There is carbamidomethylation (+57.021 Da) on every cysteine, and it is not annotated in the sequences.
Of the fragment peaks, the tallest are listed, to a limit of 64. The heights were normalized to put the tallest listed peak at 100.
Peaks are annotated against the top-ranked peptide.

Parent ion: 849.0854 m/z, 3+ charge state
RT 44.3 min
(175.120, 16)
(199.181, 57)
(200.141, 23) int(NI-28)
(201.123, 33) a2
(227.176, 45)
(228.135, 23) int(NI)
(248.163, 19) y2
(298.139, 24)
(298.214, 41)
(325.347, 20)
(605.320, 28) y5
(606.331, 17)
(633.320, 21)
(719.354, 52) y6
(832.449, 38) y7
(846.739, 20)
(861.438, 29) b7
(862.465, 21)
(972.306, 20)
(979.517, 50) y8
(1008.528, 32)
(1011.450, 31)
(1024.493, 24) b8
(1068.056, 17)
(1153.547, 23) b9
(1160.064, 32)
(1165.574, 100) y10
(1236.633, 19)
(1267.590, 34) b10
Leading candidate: DIKDEIFYENIGEFINDEITK
Confidence: secure, 99%
Lower-ranked matches: -
PTMs: none | Precursor error: +2.8 ppm | Backbone bonds with an ion: 10 of 20 | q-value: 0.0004 | Order not shown by the fragments: D1-F7, G12-E13, D17-I19, T20-K21

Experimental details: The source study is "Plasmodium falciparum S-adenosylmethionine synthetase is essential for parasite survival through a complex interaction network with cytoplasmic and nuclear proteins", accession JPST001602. Sample details: organism: Plasmodium falciparum; strain: NF54; extract: streptavidin pull-down of biotinylated proteins; method: nanoLC-MS/MS Orbitrap Exploris 480 DDA positive mode. Cleavage enzyme: trypsin. Frag. method: HCD.